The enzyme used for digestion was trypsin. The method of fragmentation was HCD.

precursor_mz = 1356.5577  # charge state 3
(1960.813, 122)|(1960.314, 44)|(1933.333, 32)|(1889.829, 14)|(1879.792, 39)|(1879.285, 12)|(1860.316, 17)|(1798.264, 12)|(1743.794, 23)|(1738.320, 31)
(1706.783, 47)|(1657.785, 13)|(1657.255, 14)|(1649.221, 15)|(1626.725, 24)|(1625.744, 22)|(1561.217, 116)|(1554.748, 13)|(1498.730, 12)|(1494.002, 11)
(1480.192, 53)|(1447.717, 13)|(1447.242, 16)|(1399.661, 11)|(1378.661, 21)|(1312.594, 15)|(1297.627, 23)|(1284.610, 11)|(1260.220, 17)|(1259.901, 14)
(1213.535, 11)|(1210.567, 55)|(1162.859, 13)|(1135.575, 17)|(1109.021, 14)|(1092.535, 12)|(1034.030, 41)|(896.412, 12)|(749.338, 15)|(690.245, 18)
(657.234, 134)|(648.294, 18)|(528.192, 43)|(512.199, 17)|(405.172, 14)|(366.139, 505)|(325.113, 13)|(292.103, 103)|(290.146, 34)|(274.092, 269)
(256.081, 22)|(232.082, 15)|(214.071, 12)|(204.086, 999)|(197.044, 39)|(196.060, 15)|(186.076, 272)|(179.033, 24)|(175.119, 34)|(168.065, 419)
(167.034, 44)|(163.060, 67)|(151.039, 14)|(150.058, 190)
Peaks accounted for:
204.086  ox HexNAc
366.139  ox HexHexNAc
168.065  ox HexNAc-2H2O
186.076  ox HexNAc-H2O
1210.567  Y1^2
528.192  ox Hex2HexNAc
290.146  y2
175.119  y1
648.294  y6
512.199  ox HexHexNAcFuc
749.338  y7
405.172  y3
1109.021  Y0^2
896.412  y8
Proposed sequence: SLGSGGSVSQLFSNFTGSVDDR carrying about 1849 Da of N-glycan of unsettled composition, taking the precursor as the M+2 isotope peak - 90%